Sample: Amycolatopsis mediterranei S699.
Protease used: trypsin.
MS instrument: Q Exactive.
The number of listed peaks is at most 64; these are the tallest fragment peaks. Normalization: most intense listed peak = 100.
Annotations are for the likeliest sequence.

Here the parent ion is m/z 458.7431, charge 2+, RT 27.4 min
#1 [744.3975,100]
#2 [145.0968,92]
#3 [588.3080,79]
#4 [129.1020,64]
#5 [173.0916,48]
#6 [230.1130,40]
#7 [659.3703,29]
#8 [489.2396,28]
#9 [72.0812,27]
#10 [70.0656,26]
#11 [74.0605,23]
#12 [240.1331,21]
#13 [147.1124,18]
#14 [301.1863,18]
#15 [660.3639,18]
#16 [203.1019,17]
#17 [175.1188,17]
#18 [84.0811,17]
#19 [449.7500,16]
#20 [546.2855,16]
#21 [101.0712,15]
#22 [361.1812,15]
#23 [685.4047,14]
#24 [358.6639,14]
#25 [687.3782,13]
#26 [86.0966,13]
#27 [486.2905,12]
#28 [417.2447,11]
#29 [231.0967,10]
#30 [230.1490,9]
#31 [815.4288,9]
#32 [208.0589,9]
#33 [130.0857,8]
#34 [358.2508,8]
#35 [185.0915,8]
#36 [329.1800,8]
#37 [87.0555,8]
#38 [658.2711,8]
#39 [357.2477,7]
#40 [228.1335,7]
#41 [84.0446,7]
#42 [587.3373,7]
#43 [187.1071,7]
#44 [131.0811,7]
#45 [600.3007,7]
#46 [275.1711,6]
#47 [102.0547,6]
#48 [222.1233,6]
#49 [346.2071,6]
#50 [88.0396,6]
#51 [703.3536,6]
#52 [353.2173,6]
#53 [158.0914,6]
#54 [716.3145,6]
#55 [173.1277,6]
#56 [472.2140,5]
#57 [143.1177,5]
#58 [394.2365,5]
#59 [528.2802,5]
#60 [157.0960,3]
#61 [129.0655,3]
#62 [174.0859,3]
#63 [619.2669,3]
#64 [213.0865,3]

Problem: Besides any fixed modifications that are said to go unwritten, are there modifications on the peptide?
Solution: Modifications to report: none.

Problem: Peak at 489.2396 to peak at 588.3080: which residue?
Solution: Subtraction gives 99.0684, which matches the residue mass of valine (V) (99.0684).

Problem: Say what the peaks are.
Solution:
175.1188 y1+
361.1812 y3+
489.2396 y4+
588.3080 y5+
687.3782 y6+
744.3975 y7+
815.4288 y8+
173.0916 b2+
230.1130 b3+
329.1800 b4+
158.0914 y1-NH3+
472.2140 y4-NH3+
74.0605 a1+
145.0968 a2+
301.1863 a4+
129.0655 int(AG)
129.1020 int(GV-CO)
157.0960 int(GV)
228.1335 int(VQ)
72.0812 Imm-V
84.0446 Imm-E-H2O
101.0712 Imm-Q
102.0547 Imm-E

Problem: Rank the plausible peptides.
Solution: TAGVVQGER (confidence 0.90)
Further peaks fit a co-eluting peptide: EKLEAAGAK/2 at m/z 458.76, with y1+ 147.1124, y3+ 275.1711, y4+ 346.2071, y5+ 417.2447, y6+ 546.2855, y7+ 659.3703